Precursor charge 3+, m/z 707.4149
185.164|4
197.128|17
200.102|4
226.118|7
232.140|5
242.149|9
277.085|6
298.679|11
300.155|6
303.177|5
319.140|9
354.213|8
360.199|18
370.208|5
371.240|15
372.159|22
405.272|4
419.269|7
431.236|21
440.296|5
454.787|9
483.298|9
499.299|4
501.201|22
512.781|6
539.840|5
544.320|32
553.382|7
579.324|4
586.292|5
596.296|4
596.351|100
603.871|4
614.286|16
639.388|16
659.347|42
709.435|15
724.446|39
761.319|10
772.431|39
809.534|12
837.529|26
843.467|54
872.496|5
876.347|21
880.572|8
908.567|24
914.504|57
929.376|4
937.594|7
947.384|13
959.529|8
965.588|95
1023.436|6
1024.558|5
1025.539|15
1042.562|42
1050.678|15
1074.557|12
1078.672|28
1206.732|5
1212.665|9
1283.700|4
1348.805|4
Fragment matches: 965.588 (b_11) | 914.504 (y_10) | 843.467 (y_9) | 659.347 (y_7) | 1042.562 (y_11) | 772.431 (y_8) | 724.446 (b_8) | 544.320 (y_6) | 1078.672 (b_12) | 837.529 (b_9) | 908.567 (b_10) | 431.236 (y_5) | 360.199 (y_4) | 639.388 (b_14^2+) | 1025.539 (y_11-NH3) | 1050.678 (a_12) | 809.534 (a_9) | 1212.665 (y_13) | 242.149 (int. IQ) | 454.787 (b_10^2+) | 483.298 (b_11^2+) | 880.572 (a_10) | 354.213 (b_8-NH3^2+) | 553.382 (b_5) | 937.594 (a_11) | 419.269 (b_9^2+) | 300.155 (int. ALD) | 512.781 (y_11-H2O^2+) | 232.140 (y_2) | 1024.558 (y_11-H2O) | 440.296 (b_4) | 1206.732 (b_13) | 370.208 (int. AGIQ) | 539.840 (b_12^2+) | 303.177 (y_3) | 1348.805 (b_15) | 1283.700 (y_14) | 603.871 (b_13^2+) | 200.102 (int. QA)
Top hit: RALVIGGGIAGIQAALDIAGAGR [0.99]
Mods: none
Monoisotopic mass: 2119.2226 Da
Intensity explained: 67%
Bond coverage: 16 of 22
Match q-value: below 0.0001
Protein match: Heterodisulfide reductase, subunit A (hdrA-2, Q8KD11)
Position in protein: 153-175
Measured neutral mass: 2119.223 Da
Residues the ladder does not order: R1-V4, G22-R23

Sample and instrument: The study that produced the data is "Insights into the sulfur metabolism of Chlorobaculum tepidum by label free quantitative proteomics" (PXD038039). This one is from Chlorobaculum tepidum TLS. Sample details: material: whole cell lysate; time: 20 hours post incubation. Peptides were generated by digestion with trypsin. Note that fragmentation was by HCD.